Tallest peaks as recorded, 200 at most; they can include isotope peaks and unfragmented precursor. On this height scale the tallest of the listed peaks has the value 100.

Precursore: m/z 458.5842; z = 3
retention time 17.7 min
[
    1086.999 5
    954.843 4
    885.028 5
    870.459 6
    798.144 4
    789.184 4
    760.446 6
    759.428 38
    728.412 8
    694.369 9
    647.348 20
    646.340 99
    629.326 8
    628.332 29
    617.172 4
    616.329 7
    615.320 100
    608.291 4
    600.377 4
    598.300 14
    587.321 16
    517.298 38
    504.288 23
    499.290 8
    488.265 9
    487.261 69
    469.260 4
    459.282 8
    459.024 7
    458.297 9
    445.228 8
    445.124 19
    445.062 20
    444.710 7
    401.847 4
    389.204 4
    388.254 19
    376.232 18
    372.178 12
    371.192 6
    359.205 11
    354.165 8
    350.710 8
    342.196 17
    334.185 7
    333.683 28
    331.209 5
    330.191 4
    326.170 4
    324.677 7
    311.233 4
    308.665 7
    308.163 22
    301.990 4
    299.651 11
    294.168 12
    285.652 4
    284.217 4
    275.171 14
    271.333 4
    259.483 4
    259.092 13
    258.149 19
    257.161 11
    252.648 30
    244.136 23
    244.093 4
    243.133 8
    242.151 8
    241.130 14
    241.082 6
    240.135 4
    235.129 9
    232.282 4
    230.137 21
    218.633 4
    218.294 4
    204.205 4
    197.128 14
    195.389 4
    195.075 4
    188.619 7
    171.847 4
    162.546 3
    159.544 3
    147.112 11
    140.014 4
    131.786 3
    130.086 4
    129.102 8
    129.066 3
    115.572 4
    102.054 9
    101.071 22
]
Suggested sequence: TRTQQIEELQK - confident, 99%
Mods: none
Elemental formula: C57H100N18O21
Precursor error: -0.2 ppm
Share of listed intensity explained: 63%
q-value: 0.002
Source protein: Isocitrate lyase (aceA, P0A9G6)
Position in protein: 3-13
Species: Escherichia coli
Matched peaks: y1+ at 147.11; y2+ at 275.17; y3+ at 388.25; y4+ at 517.30; y5+ at 646.34; y6+ at 759.43; b3+ at 359.21; b4+ at 487.26; b4++ at 244.14; b5+ at 615.32; b5++ at 308.16; b6+ at 728.41; y1-H2O+ at 129.10; y1-NH3+ at 130.09; y2-H2O+ at 257.16; y4-H2O+ at 499.29; y5-H2O+ at 628.33; y7-NH3+ at 870.46; b2-NH3+ at 241.13; b4-H2O++ at 235.13; b5-NH3+ at 598.30; b5-NH3++ at 299.65; a3+ at 331.21; a5+ at 587.32; int. EE-H2O at 241.08; int. QI at 242.15; int. IE at 243.13; int. EE at 259.09; int. IEE-H2O at 354.17; int. QIE at 371.19; int. IEE at 372.18; immonium Q at 101.07; immonium E at 102.05; b5++ 13C at 308.67; b4+ 13C at 488.27; b5+ 13C at 616.33; y5-H2O+ 13C at 629.33; y5+ 13C at 647.35

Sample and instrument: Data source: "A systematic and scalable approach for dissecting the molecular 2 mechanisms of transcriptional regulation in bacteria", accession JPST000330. The sample was sourced from Escherichia coli. Digestion enzyme: trypsin. The fragmentation method was HCD, and the measurements were made on LTQ Orbitrap Elite.